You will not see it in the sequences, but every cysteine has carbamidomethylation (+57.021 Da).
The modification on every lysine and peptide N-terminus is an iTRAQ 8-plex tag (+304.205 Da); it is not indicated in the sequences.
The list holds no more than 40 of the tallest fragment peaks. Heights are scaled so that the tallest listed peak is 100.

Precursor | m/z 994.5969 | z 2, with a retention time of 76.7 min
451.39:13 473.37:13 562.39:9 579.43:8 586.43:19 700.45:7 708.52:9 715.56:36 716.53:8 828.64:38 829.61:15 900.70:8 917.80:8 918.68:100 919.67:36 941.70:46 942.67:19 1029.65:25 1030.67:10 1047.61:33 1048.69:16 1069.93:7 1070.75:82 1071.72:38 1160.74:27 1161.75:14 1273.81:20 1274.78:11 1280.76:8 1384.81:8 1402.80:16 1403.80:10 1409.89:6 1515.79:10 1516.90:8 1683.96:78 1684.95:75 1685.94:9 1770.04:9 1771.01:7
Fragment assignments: y5 = 918.68 | b7 = 1070.75 | b6 = 941.70 | b5 = 828.64 | b7 isotope = 1071.72 | b4 = 715.56 | y5 isotope = 919.67 | y6 = 1047.61 | y7 = 1160.74 | y6-H2O = 1029.65 | y8 = 1273.81 | b3 = 586.43 | b6 isotope = 942.67 | y6 isotope = 1048.69 | y9 = 1402.80 | b5 isotope = 829.61 | y7 isotope = 1161.75 | b2 = 473.37 | y1 = 451.39 | y8 isotope = 1274.78 | y10 = 1515.79 | y9 isotope = 1403.80 | y2-NH3 = 562.39 | y3 = 708.52 | b9 = 1280.76 | y9-H2O = 1384.81 | b4 isotope = 716.53 | y10 isotope = 1516.90 | y2 = 579.43 | y5-H2O = 900.70 | b10 = 1409.89
Peptide: PALELLEPIEQK
How sure: near certain
Modifications: only the fixed ones; Formula: C77[13C]14H154N20[15N]2O26; Precursor error: -1.1 ppm; From protein: Rab GDP dissociation inhibitor beta (Gdi2, P50399); Measured neutral mass: 1987.179 Da

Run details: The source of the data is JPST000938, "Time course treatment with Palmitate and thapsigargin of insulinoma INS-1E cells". The sample was prepared from Rattus rattus. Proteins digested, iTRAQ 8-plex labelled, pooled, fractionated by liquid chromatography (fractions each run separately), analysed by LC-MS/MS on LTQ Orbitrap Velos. Experimental condition: material: INS-1E insulinoma cells; strain: INS-1E. The protease here was trypsin. Instrument: LTQ Orbitrap Velos (fragmentation by CID). Fragment m/z values are accurate only to about 0.5.